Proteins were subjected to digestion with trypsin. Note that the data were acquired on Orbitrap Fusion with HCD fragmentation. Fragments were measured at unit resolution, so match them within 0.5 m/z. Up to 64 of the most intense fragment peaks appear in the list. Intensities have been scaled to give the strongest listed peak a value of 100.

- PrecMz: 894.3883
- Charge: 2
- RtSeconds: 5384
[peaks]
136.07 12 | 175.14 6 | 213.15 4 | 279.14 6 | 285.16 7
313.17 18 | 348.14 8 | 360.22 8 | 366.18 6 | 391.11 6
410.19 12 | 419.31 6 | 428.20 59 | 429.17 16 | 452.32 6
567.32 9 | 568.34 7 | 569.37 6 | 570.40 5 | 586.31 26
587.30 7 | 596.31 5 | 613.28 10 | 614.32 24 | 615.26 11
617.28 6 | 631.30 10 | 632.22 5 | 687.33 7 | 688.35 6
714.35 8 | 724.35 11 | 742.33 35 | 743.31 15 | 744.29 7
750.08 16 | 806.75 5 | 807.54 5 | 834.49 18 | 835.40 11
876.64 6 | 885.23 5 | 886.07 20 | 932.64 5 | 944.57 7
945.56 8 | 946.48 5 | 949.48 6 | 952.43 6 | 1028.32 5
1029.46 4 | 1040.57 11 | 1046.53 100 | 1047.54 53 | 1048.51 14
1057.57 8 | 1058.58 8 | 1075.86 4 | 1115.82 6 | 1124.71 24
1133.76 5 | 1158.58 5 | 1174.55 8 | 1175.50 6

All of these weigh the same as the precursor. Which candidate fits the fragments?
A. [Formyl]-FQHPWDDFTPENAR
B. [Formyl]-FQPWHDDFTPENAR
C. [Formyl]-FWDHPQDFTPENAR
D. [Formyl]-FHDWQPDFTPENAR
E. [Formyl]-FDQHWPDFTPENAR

The answer is D. Count of matched b and y ions: 11 for A, 12 for B, 12 for C, 15 for D and 13 for E.

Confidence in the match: 0.90
Marked peaks: y1 at 175.14, y3 at 360.22, y5 at 586.31, y6 at 687.33, y7 at 834.49, y8 at 949.48, y9 at 1046.53, y10 at 1174.55, b2 at 313.17, b3 at 428.20, b4 at 614.32, b5 at 742.33, b3-H2O at 410.19, b4-H2O at 596.31, b5-H2O at 724.35, a2 at 285.16, a5 at 714.35, b3 iso1 at 429.17, y5 iso1 at 587.30, b4 iso1 at 615.26, b5 iso1 at 743.31, y7 iso1 at 835.40, y9 iso1 at 1047.54, y10 iso1 at 1175.50